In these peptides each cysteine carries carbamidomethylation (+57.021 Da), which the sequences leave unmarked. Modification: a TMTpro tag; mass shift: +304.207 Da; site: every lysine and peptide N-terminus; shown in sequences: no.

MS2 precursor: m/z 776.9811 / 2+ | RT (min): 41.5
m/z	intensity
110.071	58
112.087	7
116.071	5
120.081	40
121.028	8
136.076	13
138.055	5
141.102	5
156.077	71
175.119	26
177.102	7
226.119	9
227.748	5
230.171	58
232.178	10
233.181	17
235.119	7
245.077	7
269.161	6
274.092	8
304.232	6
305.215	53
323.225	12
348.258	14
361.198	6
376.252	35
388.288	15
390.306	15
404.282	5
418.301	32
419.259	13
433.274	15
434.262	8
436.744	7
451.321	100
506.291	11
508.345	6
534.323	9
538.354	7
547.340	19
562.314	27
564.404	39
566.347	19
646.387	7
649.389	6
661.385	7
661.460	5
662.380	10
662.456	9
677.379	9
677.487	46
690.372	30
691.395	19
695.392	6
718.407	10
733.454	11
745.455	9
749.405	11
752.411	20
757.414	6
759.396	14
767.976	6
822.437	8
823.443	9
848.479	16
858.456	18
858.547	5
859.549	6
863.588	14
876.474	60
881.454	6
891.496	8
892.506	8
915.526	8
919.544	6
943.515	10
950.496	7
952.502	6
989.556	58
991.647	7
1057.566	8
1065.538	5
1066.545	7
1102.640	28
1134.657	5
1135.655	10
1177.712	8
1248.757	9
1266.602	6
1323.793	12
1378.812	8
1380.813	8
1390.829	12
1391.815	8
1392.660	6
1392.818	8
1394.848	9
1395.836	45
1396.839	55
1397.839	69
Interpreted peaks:
- 451.321: y1
- 564.404: y2
- 677.487: y3
- 863.588: y5
- 991.647: y6
- 1177.712: y8
- 376.252: b1
- 433.274: b2
- 562.314: b3
- 690.372: b4
- 876.474: b6
- 989.556: b7
- 1102.640: b8
- 759.396: b5-18
- 858.456: b6-18
- 348.258: a1
- 534.323: a3
- 662.380: a4
- 848.479: a6
- 767.976: prec-18(2+)
- 305.215: tag ion
Plausible peptides:
#1 AGEQSVLLK - high
Molecular formula: C57[13C]14H123N13[15N]4O20; Theoretical neutral mass: 1551.9481 Da; Precursor mass error: -0.3 ppm; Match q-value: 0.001; Residues whose order the peaks leave open: S5-V6

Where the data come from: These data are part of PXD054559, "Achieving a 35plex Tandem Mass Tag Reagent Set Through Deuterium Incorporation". Sample: Homo sapiens. The sample: material: cells. The protease used was trypsin. Acquired with HCD fragmentation.